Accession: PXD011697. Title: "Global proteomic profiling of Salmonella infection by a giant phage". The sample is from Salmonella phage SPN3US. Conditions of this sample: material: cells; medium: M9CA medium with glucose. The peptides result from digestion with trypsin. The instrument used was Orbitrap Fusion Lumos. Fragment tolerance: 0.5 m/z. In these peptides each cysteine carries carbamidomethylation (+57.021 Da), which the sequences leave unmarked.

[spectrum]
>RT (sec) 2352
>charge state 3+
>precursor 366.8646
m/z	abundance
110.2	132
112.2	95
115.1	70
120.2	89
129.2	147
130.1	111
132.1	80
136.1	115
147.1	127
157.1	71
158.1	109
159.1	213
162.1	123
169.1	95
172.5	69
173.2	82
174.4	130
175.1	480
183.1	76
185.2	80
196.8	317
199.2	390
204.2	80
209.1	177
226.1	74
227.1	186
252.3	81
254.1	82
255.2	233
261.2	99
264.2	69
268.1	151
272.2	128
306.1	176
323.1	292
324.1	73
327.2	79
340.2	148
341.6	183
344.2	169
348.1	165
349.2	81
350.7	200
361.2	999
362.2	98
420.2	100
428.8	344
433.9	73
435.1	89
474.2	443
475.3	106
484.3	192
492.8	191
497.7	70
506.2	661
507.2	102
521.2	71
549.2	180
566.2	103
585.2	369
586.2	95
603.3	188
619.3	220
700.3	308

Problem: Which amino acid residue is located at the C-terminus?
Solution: The residue is arginine (R).

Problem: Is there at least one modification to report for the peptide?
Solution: None to report.

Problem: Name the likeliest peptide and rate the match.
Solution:
* NQRPELWR (99%)

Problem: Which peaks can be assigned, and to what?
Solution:
157.1 y1-H2O
158.1 y1-NH3
159.1 immonium W
175.1 y1
226.1 b2-NH3
350.7 y5^2
361.2 y2
362.2 y2+i
428.8 y6^2
474.2 y3
475.3 y3+i
492.8 y7^2
603.3 y4
700.3 y5

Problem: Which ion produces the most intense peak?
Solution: The peak at m/z 361.2 is the ion y2, which here means the last 2 residues (WR), charge 1+.

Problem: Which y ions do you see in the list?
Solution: y1, y2, y3, y4, y5, y6 and y7.

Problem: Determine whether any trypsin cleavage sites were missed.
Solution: Zero.

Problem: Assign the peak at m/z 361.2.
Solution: m/z 361.2 = y2; the last 2 residues (WR), charge 1+.